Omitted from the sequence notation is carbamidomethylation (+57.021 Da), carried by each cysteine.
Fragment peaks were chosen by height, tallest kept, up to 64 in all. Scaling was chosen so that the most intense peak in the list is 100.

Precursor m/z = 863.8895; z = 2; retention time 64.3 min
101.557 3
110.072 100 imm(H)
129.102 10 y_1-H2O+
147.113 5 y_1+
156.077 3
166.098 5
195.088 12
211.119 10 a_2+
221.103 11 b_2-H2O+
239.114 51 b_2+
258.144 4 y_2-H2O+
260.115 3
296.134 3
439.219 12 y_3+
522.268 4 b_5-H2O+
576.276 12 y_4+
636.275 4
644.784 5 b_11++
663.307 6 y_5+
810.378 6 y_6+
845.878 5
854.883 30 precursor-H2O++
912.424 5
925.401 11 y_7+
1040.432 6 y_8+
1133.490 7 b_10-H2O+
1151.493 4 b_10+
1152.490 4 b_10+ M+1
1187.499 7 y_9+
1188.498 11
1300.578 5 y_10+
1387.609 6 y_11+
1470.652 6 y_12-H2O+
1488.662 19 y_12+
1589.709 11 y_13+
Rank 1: HTTSIFDDFSHYEK 99%
Mods: none | Formula: C78H107N19O26 | Error: +0.6 ppm | Bonds covered: 12 of 13

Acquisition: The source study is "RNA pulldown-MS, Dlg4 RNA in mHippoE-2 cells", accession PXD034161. Taxon: Mus musculus. The sample: strain: mHippoE-2; material: hippocampal cell line lysate; extract: RNA pulldown, streptavidin-agarose, biotin elution. The proteins had been digested by trypsin. Data acquired on Q Exactive HF.